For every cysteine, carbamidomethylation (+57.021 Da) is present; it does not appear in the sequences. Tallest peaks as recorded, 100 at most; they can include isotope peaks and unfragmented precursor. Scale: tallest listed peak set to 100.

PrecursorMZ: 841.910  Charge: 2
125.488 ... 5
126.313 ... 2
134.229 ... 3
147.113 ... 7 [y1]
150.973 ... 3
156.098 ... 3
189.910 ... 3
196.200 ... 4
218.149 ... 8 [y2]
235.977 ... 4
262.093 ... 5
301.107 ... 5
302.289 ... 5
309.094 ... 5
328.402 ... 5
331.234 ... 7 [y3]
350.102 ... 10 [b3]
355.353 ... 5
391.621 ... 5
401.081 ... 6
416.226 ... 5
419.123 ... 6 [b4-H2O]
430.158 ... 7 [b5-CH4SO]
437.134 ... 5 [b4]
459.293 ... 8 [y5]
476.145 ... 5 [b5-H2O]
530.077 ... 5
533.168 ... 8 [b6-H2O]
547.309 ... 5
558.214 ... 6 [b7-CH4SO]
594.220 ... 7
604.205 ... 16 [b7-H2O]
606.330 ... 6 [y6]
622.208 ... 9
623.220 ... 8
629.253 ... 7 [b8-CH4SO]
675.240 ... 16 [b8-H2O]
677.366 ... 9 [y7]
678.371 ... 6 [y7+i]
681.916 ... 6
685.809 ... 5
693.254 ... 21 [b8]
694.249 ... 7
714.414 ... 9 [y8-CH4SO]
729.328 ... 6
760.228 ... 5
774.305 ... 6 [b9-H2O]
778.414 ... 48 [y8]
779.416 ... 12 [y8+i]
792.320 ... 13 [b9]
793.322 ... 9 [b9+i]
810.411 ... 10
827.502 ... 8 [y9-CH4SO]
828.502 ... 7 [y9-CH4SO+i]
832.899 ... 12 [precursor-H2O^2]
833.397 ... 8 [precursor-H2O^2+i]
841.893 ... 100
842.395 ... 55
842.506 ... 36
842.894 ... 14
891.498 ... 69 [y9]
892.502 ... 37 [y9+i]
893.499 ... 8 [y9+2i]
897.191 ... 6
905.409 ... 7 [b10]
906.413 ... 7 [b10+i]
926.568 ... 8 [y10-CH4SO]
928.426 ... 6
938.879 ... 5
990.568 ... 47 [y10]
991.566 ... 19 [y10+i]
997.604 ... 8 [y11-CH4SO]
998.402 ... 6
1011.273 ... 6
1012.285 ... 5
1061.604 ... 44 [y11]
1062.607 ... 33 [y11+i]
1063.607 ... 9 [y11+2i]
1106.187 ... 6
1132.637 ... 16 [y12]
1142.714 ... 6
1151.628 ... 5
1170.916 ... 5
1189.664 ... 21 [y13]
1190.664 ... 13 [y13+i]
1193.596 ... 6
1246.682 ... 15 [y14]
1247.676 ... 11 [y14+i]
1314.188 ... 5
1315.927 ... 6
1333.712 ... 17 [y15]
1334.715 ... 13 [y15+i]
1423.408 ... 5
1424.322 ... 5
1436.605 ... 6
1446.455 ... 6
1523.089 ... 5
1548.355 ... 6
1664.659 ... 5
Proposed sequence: SDM[Oxidation]SGGAAVITAM[Oxidation]GAIAK
How sure: 95%
Next best: SDM[Oxidation]SGGAAVITSMGAIAK (confidence 5%)
More than one sequence is compatible with the scan.
Molecular formula: C68H119N19O26S2 | Calculated mass: 1681.8015 Da | Explained intensity: 60% | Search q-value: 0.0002 | Protein match: Probable cytosol aminopeptidase (pepA, A0A916NZ26) | Residues: 285-302 | Organism: Dehalococcoides mccartyi

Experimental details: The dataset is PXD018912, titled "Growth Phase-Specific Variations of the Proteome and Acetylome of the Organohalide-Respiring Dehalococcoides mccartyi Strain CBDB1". Sample organism: Dehalococcoides mccartyi CBDB1. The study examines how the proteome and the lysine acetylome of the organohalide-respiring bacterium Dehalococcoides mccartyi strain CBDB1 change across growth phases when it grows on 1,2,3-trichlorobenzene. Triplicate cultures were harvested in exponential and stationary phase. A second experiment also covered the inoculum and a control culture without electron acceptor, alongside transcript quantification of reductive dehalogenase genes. Sample conditions: strain: CBDB1; material: cells; medium: carbonate-buffered synthetic medium with acetate, hydrogen and 1,2,3-trichlorobenzene. Digested with trypsin.